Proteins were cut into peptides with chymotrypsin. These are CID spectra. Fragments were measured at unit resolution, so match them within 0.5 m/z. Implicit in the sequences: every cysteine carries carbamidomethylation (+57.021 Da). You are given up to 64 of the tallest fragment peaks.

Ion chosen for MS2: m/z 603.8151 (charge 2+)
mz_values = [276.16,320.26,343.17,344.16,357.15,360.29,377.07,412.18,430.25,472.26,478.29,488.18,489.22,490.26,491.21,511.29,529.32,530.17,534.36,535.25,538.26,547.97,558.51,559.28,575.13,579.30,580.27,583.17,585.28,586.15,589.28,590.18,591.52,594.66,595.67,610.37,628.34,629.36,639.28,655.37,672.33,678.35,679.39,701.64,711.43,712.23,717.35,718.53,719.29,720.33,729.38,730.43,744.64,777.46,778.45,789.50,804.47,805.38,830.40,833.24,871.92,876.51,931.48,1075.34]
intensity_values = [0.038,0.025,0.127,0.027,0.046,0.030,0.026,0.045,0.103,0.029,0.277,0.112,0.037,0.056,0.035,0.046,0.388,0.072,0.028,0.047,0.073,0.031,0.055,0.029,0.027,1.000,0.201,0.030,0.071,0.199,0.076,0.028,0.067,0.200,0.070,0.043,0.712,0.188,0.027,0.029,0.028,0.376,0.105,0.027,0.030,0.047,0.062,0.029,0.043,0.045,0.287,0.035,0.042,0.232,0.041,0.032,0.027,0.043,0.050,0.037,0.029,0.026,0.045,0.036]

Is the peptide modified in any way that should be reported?
Negative.

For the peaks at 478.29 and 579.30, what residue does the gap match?
Observed 101.01, residue mass 101.05, matched to threonine (T).

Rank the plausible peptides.
SGADVVVTTTSGL
Reliability: high
Not ruled out: n/a

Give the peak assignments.
276.16 = y3 | 478.29 = y5 | 579.30 = y6 | 678.35 = y7 | 777.46 = y8 | 876.51 = y9 | 430.25 = b5 | 529.32 = b6 | 628.34 = b7 | 729.38 = b8 | 830.40 = b9 | 931.48 = b10 | 412.18 = b5-H2O | 511.29 = b6-H2O | 610.37 = b7-H2O | 711.43 = b8-H2O | 594.66 = precursor-H2O++ | 530.17 = b6 isotope | 580.27 = y6 isotope | 629.36 = b7 isotope | 679.39 = y7 isotope | 730.43 = b8 isotope | 778.45 = y8 isotope

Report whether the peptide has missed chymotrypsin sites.
No, none.

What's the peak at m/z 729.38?
mz=729.38; ion=b8; description=the first 8 residues (SGADVVVT), charge 1+

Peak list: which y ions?
y3, y5, y6, y7, y8 and y9.